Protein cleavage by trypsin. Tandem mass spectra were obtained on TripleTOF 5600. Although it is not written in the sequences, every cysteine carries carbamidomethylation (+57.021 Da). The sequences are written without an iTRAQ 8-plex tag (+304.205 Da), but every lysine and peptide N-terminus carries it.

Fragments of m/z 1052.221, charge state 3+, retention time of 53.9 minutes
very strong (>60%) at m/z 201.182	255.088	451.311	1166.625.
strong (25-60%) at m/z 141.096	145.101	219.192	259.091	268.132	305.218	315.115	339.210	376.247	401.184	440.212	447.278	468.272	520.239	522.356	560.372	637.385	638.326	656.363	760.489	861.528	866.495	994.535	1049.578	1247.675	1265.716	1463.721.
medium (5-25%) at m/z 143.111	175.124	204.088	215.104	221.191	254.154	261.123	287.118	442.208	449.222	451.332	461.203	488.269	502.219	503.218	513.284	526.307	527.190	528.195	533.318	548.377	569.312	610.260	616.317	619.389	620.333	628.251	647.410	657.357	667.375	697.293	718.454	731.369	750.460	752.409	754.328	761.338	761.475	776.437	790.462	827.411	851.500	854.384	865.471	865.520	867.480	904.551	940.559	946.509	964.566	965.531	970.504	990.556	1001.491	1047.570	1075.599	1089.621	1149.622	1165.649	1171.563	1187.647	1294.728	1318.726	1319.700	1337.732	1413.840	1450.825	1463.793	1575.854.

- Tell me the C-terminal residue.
  Lysine (K).

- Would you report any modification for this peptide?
  No modification to report.

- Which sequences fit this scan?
  AAISLTADVDSDIGELIPVSSESEK
Confidence: high, 99%
Other possibilities: none in contention

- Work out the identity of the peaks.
  y(8) 1166.625, y(1) 451.311, b(2) 447.278, b(5) 760.489, b(3) 560.372, b(12) 1463.721, b(1) 376.247, b(6) 861.528, b(4) 647.410, y(3) 667.375, b(8) 1047.570, y(5)-H2O 865.471, y(11)-H2O^2+ 752.409, y(6) 970.504, y(8)-NH3 1149.622